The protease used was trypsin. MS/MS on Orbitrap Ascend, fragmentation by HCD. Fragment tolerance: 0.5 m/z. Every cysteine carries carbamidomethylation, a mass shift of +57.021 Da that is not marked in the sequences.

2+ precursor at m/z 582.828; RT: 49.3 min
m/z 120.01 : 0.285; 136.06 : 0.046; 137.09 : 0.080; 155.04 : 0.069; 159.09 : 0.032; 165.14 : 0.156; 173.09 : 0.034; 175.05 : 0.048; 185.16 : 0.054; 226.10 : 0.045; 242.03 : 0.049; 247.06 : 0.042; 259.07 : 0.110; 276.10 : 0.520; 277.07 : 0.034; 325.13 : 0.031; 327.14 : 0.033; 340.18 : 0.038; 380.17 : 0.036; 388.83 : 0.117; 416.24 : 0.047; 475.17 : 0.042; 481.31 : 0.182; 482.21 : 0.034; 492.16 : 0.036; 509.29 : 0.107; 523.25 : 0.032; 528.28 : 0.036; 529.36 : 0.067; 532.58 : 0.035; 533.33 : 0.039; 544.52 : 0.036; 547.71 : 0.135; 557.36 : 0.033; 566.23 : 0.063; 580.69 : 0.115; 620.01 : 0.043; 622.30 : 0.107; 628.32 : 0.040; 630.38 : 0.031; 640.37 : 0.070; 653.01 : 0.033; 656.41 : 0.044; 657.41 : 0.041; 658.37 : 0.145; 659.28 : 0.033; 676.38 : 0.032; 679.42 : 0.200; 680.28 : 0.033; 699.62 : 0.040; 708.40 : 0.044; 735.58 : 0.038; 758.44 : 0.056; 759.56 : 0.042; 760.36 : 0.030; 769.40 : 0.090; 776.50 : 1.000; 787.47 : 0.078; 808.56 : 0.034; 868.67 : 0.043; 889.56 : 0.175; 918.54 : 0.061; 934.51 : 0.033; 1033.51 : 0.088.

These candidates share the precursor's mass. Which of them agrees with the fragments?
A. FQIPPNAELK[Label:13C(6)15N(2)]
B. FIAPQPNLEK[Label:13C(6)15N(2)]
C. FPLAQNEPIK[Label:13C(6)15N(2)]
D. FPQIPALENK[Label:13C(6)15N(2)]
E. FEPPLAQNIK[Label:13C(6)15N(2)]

Candidate A.

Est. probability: 99%
Peak annotations: 776.50: y7; 276.10: b2; 679.42: y6; 889.56: y8; 388.83: y7(2+); 259.07: b2-17; 509.29: y9(2+); 137.09: y1-18; 155.04: y1; 566.23: b5-17; 758.44: y7-18; 340.18: y6(2+)